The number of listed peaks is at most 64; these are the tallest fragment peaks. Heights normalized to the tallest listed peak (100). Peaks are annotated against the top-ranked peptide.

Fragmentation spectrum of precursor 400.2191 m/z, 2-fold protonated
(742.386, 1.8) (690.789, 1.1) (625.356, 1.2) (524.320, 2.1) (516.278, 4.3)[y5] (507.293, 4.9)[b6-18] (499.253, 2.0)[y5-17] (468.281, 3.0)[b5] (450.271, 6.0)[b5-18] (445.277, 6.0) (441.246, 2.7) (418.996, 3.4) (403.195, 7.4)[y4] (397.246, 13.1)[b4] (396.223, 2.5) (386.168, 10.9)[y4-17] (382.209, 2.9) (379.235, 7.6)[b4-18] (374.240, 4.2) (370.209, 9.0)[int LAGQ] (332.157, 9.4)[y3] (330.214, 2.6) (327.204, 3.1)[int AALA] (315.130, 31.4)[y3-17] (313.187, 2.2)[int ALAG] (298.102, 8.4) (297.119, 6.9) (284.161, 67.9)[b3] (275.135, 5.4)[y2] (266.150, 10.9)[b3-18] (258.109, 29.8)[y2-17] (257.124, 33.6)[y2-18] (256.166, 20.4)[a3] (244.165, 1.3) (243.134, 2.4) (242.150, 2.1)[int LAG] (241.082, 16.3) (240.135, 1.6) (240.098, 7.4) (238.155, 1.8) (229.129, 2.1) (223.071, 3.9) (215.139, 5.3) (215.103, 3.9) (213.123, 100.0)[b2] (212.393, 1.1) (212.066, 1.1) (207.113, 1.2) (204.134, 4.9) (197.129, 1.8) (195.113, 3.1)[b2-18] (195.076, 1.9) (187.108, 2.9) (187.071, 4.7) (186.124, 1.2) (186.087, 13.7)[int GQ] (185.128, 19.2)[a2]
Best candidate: [Formyl]-IAALAGQQ, probability 85% / another sequence or form, probability 15%
Calculated monoisotopic mass: 798.4236 Da; Error: +0.1 ppm; Intensity explained: 79%; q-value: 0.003; Protein match: Large ribosomal subunit protein uL18 (RPL5, P26321); Residues: 290-297; Observed mass: 798.424 Da; Order taken from the database: I1-A2

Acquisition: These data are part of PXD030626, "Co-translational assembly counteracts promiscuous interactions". Species of origin: Saccharomyces cerevisiae. Strep-Tactin affinity pull-down eluates reduced (TCEP), alkylated (IAA), S-trap tryptic digestion, OASIS desalting; nano-LC C18 (50 cm) 90 min gradient, data-dependent HCD on Orbitrap Fusion Lumos. The sample: material: affinity pull-down eluate. Digested with trypsin. Which instrument? Orbitrap Fusion Lumos. Where isotope peaks gave a fragment's charge, it was converted to its singly charged m/z.